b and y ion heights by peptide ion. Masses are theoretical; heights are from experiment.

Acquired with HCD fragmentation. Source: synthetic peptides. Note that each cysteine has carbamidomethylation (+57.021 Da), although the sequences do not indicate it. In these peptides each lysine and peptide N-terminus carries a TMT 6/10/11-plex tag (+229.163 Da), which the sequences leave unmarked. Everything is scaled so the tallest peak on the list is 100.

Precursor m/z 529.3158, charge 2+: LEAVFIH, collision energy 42
156.077 100 y1
269.161 6 y2
343.254 10 b1
472.297 32 b2
543.334 76 b3
642.402 65 b4
789.471 18 b5

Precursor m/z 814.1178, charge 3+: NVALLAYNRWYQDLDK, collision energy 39
344.213 61 b1
360.210 1 y4 2+
376.276 100 y1
443.282 38 b2
491.303 16 y2
514.319 46 b3
604.387 40 y3
622.869 10 b9 2+
627.403 42 b4
676.862 3 y8 2+
715.909 2 b10 2+
719.414 14 y4
733.883 2 y9 2+
740.487 27 b5
797.441 2 b11 2+
811.524 25 b6
815.415 4 y10 2+
847.472 11 y5
850.933 5 y11 2+
861.470 3 b12 2+
907.475 7 y12 2+
918.983 21 b13 2+
964.017 5 y13 2+
974.587 5 b7
975.525 4 b14 2+
999.536 9 y14 2+
1010.536 10 y6
1033.039 14 b15 2+
1049.070 5 y15 2+
1088.630 3 b8
1196.615 6 y7

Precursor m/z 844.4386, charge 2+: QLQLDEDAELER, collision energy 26
175.119 34 y1
304.162 4 y2
358.229 50 b1
417.246 21 y3
471.313 29 b2
546.288 4 y4
599.371 26 b3
617.325 100 y5
712.456 18 b4
732.352 13 y6
827.482 67 b5
861.395 66 y7
956.525 12 b6
976.422 16 y8
1071.552 86 b7
1089.506 16 y9
1142.589 9 b8
1217.564 22 y10
1271.632 28 b9
1330.649 41 y11
1384.716 7 b10
1513.758 26 b11

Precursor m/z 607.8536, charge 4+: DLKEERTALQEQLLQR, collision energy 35
175.119 71 y1
208.634 1 y3 2+
303.178 14 y2
345.197 26 b1
408.273 12 b3 2+
410.580 12 b6 3+
416.262 28 y3
444.263 4 b7 3+
458.281 6 b2
467.942 6 b8 3+
472.794 42 b4 2+
505.636 9 b9 3+
529.346 28 y4
537.316 16 b5 2+
548.322 32 b10 3+
591.337 54 b11 3+
615.366 3 b6 2+
634.023 100 b12 3+
657.404 51 y5
657.711 4 y14 3+
665.890 3 b7 2+
671.718 43 b13 3+
678.391 13 y11 2+
695.406 33 y15 3+
701.409 3 b8 2+
709.412 10 b14 3+
742.913 33 y12 2+
752.098 23 b15 3+
757.951 6 b9 2+
786.447 25 y6
807.434 4 y13 2+
821.980 6 b10 2+
886.501 14 b11 2+
914.505 16 y7
950.531 20 b12 2+
1007.073 7 b13 2+
1027.589 6 y8
1063.615 3 b14 2+
1098.627 3 y9
1199.674 4 y10

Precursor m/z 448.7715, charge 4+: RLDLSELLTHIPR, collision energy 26
175.119 5 y1
261.661 42 y4 2+
272.172 37 y2
307.695 30 b3 2+
312.185 25 y5 2+
368.727 4 y6 2+
385.256 39 y3
407.753 4 b5 2+
425.269 7 y7 2+
469.943 19 b10 3+
472.274 54 b6 2+
489.790 2 y8 2+
507.638 5 b11 3+
522.315 44 y4
528.816 100 b7 2+
533.306 5 y9 2+
585.358 61 b8 2+
589.848 11 y10 2+
614.382 7 b3
623.362 28 y5
635.882 44 b9 2+
704.411 5 b10 2+
736.446 4 y6
943.541 4 b6
1056.625 4 b7

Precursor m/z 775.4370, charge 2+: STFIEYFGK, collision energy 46
317.202 76 b1
376.276 24 y1
418.250 100 b2
433.297 41 y2
565.318 100 b3
580.366 26 y3
678.402 40 b4
743.429 14 y4
807.445 41 b5
872.472 7 y5
970.508 5 b6
985.556 2 y6

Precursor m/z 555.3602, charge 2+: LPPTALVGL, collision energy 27
132.102 6 y1
189.123 13 y2
288.192 15 y3
343.254 4 b1
638.407 6 b4
709.445 100 b5
822.529 78 b6
921.597 9 b7
978.619 3 b8

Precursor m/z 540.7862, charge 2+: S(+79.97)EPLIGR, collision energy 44
175.119 85 y1
232.140 29 y2
278.184 4 y5 2+
345.224 16 y3
397.169 17 b1
458.309 6 y4
526.211 16 b2
555.361 100 y5
623.264 4 b3
684.404 7 y6
736.348 10 b4

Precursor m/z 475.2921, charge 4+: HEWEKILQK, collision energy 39
184.118 6 b1 2+
248.639 10 b2 2+
252.671 2 y2 2+
309.213 1 y3 2+
341.679 32 b3 2+
367.229 47 b1
376.276 57 y1
390.222 100 b5 3+
406.200 41 b4 2+
427.917 5 b6 3+
496.272 57 b2
504.334 87 y2
544.384 25 y5 2+
584.829 93 b5 2+
608.905 15 y6 2+
617.418 41 y3
641.371 17 b6 2+
682.351 14 b3
697.913 3 b7 2+
701.945 4 y7 2+
730.502 7 y4
811.394 6 b4